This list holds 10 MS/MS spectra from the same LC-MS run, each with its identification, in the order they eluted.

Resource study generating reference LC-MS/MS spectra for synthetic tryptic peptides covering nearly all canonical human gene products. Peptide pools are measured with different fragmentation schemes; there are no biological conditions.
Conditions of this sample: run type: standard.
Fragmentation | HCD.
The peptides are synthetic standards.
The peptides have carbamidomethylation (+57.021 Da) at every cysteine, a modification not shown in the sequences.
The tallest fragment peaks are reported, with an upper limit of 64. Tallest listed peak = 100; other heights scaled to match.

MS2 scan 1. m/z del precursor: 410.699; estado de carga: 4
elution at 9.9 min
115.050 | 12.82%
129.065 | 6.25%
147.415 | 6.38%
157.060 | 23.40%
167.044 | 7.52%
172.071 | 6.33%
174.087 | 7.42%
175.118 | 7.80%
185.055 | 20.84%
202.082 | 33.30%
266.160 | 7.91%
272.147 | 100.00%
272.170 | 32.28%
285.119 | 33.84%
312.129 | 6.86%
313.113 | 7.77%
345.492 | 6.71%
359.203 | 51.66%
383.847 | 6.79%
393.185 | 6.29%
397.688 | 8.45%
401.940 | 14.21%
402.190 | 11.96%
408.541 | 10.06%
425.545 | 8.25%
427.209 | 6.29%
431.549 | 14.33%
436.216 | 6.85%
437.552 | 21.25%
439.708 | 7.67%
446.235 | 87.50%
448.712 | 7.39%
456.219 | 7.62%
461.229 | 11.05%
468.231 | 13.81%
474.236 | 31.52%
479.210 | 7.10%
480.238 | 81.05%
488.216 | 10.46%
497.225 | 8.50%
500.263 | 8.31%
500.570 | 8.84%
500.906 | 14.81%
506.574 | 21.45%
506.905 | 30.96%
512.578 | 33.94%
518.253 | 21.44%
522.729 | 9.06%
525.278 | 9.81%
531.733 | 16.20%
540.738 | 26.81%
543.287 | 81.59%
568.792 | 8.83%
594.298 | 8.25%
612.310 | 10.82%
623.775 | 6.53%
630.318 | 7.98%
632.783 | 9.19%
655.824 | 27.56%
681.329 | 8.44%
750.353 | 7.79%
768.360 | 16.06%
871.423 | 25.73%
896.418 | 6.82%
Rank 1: SNGASSHKPGSSPSSPR
Confidence: 0.99
Chemical formula: C65H106N24O26 | Monoisotopic mass: 1638.7710 Da
Assigned peaks:
272.147  y5^2
446.235  y4
543.287  y5
480.238  y15^3
359.203  y3
202.082  b2
272.170  y2
655.824  y13^2
540.738  b12-NH3^2
871.423  y9
518.253  y16^3
437.552  y13^3
185.055  b2-NH3
768.360  y16-NH3^2
461.229  y14^3
612.310  y12^2
408.541  y12^3
525.278  y5-H2O
632.783  b14-NH3^2
568.792  y11^2
497.225  b11-NH3^2
500.263  y10^2
630.318  y6
266.160  HK internal
175.118  y1
313.113  b4-NH3
174.087  a2
312.129  b4-H2O
436.216  y9^2
172.071  NG internal
427.209  y9-H2O^2
129.065  GA internal

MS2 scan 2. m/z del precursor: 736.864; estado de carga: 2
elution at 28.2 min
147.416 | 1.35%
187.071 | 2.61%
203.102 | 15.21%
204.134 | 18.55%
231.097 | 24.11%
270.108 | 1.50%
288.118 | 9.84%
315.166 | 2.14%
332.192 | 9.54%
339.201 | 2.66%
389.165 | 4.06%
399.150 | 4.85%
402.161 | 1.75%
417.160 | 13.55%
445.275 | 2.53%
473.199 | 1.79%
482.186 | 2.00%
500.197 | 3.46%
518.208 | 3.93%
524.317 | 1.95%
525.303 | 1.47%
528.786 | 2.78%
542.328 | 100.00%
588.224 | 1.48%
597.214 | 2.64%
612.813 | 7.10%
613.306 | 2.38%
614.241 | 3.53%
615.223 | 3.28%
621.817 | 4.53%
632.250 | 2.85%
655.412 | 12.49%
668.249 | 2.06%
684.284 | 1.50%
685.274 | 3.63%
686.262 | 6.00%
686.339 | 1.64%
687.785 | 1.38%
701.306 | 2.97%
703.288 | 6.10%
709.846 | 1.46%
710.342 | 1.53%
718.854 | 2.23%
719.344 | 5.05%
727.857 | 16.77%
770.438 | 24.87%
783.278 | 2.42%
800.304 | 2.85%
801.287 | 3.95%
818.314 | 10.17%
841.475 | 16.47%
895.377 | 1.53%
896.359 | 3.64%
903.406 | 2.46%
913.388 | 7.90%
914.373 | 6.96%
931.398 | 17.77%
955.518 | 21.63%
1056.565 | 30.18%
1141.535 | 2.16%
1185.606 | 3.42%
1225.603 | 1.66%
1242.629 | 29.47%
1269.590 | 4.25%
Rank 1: TEGETNADIPLQGK
Confidence: 0.99
Chemical formula: C61H101N17O25 | Monoisotopic mass: 1471.7155 Da
Assigned peaks:
542.328  y5
1056.565  y10
1242.629  y12
770.438  y7
231.097  b2
955.518  y9
204.134  y2
931.398  b9
727.857  parent-H2O^2
841.475  y8
203.102  a2
417.160  b4
655.412  y6
818.314  b8
288.118  b3
332.192  y3
913.388  b9-H2O
612.813  y12-H2O^2
914.373  b9-NH3
703.288  b7
686.262  b7-NH3
399.150  b4-H2O
621.817  y12^2
1269.590  b12
389.165  a4
801.287  b8-NH3
518.208  b5
685.274  b7-H2O
614.241  b6-H2O
500.197  b5-H2O
1185.606  y11
615.223  b6-NH3
632.250  b6
800.304  b8-H2O
528.786  y10^2
339.201  PLQ internal
187.071  EG internal
445.275  y4
903.406  a9
613.306  y12-NH3^2
1141.535  b11
315.166  y3-NH3
402.161  GETN internal
1225.603  y12-NH3
686.339  y13^2
270.108  b3-H2O
525.303  y5-NH3

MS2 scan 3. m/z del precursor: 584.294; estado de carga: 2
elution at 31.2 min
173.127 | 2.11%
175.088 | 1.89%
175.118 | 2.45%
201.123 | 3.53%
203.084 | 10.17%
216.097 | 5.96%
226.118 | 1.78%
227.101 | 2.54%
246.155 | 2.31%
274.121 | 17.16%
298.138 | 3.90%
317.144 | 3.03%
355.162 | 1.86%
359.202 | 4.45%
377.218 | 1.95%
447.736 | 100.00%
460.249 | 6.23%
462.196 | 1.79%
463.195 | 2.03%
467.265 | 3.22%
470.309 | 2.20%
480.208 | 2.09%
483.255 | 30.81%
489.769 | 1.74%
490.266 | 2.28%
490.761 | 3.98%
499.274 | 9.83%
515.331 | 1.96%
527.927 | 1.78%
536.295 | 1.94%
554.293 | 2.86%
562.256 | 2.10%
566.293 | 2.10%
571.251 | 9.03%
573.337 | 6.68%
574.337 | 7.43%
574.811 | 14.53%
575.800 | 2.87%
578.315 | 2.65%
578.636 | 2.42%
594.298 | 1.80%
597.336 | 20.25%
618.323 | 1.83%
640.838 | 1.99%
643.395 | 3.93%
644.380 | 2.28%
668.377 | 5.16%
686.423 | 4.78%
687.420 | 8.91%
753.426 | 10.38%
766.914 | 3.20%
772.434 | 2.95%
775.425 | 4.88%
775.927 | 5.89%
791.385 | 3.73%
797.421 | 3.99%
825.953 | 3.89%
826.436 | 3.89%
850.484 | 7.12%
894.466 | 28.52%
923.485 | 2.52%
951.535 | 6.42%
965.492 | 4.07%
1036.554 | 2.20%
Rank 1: MAAPEAPPLDR
Confidence: 0.99
Chemical formula: C50H82N14O16S | Monoisotopic mass: 1166.5754 Da
Assigned peaks:
447.736  y8^2
483.255  y9^2
894.466  y8
597.336  y5
274.121  b3
203.084  b2
571.251  b6
668.377  y6
965.492  y9
797.421  y7
298.138  APE internal
227.101  PE internal
175.118  y1
1036.554  y10
175.088  a2

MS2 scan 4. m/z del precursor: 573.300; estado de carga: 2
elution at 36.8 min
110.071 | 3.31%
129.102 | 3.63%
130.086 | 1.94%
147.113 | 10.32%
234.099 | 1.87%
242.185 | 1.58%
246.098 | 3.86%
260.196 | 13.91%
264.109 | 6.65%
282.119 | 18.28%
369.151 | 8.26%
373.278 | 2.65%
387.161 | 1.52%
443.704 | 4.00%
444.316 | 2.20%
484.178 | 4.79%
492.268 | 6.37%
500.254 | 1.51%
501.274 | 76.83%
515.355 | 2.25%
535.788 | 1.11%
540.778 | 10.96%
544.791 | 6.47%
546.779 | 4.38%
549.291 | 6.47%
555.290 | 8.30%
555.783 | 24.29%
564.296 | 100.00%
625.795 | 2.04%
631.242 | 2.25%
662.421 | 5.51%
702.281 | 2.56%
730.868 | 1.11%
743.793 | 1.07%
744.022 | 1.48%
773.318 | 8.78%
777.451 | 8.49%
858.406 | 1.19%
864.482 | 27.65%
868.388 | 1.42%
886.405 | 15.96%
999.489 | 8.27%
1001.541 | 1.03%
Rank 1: GSHSDFAAILK
Confidence: 0.99
Chemical formula: C51H80N14O16 | Monoisotopic mass: 1144.5877 Da
Assigned peaks:
564.296  parent-H2O^2
501.274  y9^2
864.482  y8
282.119  b3
886.405  b9
260.196  y2
147.113  y1
773.318  b8
777.451  y7
999.489  b10
369.151  b4
264.109  b3-H2O
544.791  y10^2
492.268  y9-H2O^2
662.421  y6
484.178  b5
443.704  b9^2
129.102  y1-H2O
110.071  immonium H
373.278  y3
702.281  b7
515.355  y5
631.242  b6
444.316  y4
130.086  y1-NH3
242.185  y2-H2O
387.161  b8^2
500.254  b10^2
868.388  b9-H2O
858.406  a9
535.788  y10-H2O^2
1001.541  y9

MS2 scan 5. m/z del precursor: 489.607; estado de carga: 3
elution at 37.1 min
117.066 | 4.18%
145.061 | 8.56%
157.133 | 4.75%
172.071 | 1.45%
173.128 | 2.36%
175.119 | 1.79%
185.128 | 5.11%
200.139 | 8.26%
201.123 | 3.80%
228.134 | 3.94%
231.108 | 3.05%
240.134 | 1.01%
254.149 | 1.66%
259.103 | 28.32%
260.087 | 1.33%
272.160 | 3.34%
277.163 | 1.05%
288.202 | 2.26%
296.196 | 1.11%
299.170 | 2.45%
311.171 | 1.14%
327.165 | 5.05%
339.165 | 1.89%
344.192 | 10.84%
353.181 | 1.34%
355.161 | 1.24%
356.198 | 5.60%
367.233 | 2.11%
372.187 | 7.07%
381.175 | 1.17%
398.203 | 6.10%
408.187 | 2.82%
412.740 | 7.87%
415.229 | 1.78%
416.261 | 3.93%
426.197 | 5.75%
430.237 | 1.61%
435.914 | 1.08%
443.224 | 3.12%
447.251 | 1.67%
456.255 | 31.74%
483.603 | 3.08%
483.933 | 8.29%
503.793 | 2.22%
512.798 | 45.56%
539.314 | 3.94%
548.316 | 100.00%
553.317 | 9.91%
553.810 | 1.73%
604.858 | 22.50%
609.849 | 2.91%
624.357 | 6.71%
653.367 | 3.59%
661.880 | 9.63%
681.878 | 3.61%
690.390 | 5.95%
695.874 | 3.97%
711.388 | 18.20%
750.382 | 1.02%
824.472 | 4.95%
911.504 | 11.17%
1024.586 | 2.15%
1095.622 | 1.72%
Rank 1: SGNIALSLSAHQLR
Confidence: 0.99
Chemical formula: C62H107N21O20 | Monoisotopic mass: 1465.8001 Da
Assigned peaks:
548.316  y10^2
512.798  y9^2
456.255  y8^2
259.103  b3
604.858  y11^2
711.388  y6
911.504  y8
344.192  a4
553.317  y4
661.880  y12^2
145.061  b2
483.933  parent-NH3^3
200.139  NI-CO internal
412.740  y7^2
372.187  b4
624.357  y5
690.390  y13^2
426.197  b5-NH3
356.198  y6^2
185.128  IA internal
824.472  y7
157.133  IA-CO internal
117.066  a2
228.134  NI internal
539.314  y10-H2O^2
416.261  y3
201.123  LS internal
681.878  y13-NH3^2
653.367  y12-NH3^2
272.160  ALS internal
443.224  b5
483.603  parent-H2O^3
231.108  a3
299.170  NIA internal
173.128  LS-CO internal
288.202  y2
503.793  y9-H2O^2
1024.586  y9
175.119  y1
415.229  a5
1095.622  y10
447.251  y8-H2O^2
254.149  ALS-H2O internal
172.071  GN internal
355.161  b4-NH3
277.163  y4^2

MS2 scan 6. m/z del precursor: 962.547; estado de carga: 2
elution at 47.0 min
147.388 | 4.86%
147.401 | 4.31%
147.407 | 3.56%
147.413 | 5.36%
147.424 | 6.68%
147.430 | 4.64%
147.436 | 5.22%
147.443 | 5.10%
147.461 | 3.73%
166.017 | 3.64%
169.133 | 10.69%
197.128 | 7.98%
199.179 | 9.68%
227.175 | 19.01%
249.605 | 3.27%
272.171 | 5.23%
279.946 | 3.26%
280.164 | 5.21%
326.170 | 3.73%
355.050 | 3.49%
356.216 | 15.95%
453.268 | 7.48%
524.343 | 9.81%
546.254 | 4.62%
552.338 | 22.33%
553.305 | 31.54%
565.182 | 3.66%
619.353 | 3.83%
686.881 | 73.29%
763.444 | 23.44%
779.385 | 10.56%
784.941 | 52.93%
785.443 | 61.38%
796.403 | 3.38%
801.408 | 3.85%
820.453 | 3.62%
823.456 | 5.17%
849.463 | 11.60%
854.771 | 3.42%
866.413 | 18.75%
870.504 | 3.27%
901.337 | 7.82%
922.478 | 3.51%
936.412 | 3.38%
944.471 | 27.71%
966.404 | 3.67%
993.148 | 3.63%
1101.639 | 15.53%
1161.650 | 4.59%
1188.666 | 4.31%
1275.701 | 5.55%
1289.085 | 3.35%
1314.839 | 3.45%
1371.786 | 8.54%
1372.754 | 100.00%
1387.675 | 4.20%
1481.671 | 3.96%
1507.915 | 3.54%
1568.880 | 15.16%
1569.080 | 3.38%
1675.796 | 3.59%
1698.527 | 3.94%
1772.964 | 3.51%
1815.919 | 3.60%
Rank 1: LLEPVPSSPLQPLPPSPR
Confidence: 0.99
Chemical formula: C89H146N22O25 | Monoisotopic mass: 1923.0829 Da
Assigned peaks:
1372.754  y13
686.881  y13^2
785.443  y15^2+i
784.941  y15^2
553.305  y5
763.444  y7
552.338  b5
227.175  b2
356.216  b3
1101.639  y10
1568.880  y15
849.463  y16^2
169.133  PV-CO internal
524.343  a5
199.179  a2
1371.786  b13
197.128  PV internal
453.268  b4
1275.701  y12
272.171  y2
823.456  b8
1161.650  b11
1188.666  y11
326.170  EPV internal

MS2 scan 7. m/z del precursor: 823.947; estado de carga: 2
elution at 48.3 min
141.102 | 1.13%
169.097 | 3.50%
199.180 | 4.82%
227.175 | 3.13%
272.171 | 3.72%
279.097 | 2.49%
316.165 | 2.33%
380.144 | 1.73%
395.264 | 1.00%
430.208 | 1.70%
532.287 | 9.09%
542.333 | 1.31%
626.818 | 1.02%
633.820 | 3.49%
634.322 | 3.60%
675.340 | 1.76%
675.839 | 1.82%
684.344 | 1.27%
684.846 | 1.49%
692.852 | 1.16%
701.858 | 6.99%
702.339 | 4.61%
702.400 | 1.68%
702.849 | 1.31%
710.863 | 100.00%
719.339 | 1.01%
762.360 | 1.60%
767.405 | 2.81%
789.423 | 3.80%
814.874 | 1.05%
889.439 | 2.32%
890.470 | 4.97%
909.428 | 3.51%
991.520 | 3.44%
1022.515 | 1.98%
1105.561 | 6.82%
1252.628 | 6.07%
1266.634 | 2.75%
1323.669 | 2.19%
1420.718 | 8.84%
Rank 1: LLPAFNTTSGLPYPR
Confidence: 0.99
Chemical formula: C77H119N19O21 | Monoisotopic mass: 1645.8828 Da
Assigned peaks:
710.863  y13^2
532.287  y4
1420.718  y13
701.858  y13-H2O^2
1105.561  y10
1252.628  y11
890.470  y8
199.180  a2
789.423  y7
272.171  y2
169.097  PA internal
991.520  y9
227.175  b2
767.405  y14^2
316.165  PAF internal
1323.669  y12
430.208  PAFN internal
542.333  b5
141.102  PA-CO internal
626.818  y11^2
395.264  b4

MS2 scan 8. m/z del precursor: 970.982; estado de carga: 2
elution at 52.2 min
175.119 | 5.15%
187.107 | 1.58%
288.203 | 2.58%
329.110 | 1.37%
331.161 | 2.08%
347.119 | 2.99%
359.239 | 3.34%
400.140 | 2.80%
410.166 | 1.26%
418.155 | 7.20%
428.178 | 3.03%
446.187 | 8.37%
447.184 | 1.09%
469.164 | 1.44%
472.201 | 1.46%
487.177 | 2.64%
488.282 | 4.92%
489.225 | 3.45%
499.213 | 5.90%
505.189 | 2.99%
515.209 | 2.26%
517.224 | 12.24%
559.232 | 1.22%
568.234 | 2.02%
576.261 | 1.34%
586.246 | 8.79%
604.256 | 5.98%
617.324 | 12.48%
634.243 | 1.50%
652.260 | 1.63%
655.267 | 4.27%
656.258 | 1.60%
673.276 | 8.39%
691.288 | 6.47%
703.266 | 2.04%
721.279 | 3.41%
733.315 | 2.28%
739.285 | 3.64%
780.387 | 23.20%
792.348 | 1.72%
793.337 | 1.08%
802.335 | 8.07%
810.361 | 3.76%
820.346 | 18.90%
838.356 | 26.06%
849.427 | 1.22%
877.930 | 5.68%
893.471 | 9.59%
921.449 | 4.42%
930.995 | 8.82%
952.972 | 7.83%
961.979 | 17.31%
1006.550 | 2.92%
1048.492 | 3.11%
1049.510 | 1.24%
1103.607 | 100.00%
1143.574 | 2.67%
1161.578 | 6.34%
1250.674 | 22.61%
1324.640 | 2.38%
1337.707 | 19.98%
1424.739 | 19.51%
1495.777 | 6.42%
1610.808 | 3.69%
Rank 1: VSGSDASSFPLLYEEALR
Confidence: 0.99
Chemical formula: C86H133N21O30 | Monoisotopic mass: 1939.9527 Da
Assigned peaks:
1103.607  y9
838.356  b9
780.387  y6
1250.674  y10
1337.707  y11
1424.739  y12
820.346  b9-H2O
961.979  parent-H2O^2
617.324  y5
517.224  b6
893.471  y7
586.246  b7-H2O
673.276  b8-H2O
446.187  b5
691.288  b8
1495.777  y13
1161.578  b12
604.256  b7
499.213  b6-H2O
877.930  y16^2
175.119  y1
488.282  y4
921.449  y17^2
810.361  a9
1610.808  y14
359.239  y3
1048.492  b11
428.178  b5-H2O
347.119  SGSD internal
1006.550  y8
1143.574  b12-H2O
288.203  y2
1324.640  b13
331.161  b4
187.107  b2
576.261  a7
849.427  y15^2

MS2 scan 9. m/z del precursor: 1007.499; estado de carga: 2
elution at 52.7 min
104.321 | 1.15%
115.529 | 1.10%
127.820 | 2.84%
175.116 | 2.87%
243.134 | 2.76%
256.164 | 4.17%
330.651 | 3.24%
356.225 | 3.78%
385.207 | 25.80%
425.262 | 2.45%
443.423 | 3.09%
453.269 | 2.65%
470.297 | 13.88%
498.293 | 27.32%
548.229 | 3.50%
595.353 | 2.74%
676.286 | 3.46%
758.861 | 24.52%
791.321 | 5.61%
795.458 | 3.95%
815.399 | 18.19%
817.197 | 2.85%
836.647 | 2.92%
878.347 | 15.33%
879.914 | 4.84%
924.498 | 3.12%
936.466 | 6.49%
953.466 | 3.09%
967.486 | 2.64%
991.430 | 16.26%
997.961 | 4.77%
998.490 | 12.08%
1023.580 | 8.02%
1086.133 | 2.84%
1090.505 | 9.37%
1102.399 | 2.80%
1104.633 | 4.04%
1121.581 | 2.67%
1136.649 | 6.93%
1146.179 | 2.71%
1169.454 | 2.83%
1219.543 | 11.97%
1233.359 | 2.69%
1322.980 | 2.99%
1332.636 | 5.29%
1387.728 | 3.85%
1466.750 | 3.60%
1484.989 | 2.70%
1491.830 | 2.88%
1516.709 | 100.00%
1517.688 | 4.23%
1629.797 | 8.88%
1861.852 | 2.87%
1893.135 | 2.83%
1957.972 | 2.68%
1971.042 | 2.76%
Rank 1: AAIELPSLEVLSDQEEDR
Confidence: 0.99
Chemical formula: C85H140N22O34 | Monoisotopic mass: 2012.9902 Da
Assigned peaks:
1516.709  y13
498.293  b5
385.207  b4
758.861  y13^2
815.399  y14^2
991.430  y8
878.347  y7
470.297  a5
998.490  parent-H2O^2
1219.543  y10
1090.505  y9
1629.797  y14
1023.580  b10
1136.649  b11
936.466  y16^2
791.321  y6
1332.636  y11
879.914  y15^2
256.164  b3
795.458  b8
1466.750  b14
548.229  y4
676.286  y5
924.498  b9
175.116  y1
243.134  IE internal
595.353  b6
453.269  IELP internal

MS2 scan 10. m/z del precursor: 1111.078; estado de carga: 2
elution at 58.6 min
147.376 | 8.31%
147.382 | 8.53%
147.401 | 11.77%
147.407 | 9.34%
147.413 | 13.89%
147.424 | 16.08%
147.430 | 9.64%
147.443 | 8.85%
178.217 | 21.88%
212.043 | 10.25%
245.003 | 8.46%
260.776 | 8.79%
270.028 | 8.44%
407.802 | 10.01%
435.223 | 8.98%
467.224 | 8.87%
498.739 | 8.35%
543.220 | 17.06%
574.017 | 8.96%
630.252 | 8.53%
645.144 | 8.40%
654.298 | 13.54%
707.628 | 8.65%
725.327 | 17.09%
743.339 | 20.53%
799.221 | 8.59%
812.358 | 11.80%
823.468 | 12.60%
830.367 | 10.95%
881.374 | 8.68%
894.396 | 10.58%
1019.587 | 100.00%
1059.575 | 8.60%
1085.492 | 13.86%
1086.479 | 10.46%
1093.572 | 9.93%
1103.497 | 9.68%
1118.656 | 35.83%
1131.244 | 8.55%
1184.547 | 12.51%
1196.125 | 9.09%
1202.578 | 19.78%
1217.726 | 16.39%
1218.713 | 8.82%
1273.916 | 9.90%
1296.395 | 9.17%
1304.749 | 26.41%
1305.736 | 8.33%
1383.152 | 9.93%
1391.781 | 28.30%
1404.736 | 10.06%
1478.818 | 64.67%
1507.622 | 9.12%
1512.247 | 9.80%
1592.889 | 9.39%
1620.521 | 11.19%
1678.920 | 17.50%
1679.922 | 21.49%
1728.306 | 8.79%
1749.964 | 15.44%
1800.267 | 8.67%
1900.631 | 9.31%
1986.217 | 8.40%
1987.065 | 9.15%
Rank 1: GGPEMASLSSSVVPVSFISTLR
Confidence: 0.90
Chemical formula: C97H161N25O32S | Monoisotopic mass: 2220.1460 Da
Assigned peaks:
1019.587  y9
1478.818  y14
1118.656  y10
1391.781  y13
1304.749  y12
1679.922  y16+i
743.339  b8
1202.578  b13
1678.920  y16
725.327  b8-H2O
543.220  b6
1217.726  y11
1749.964  y17
1085.492  b12-H2O
823.468  y7
1184.547  b13-H2O
812.358  b9-H2O
830.367  b9
1103.497  b12
435.223  SFIS internal
630.252  b7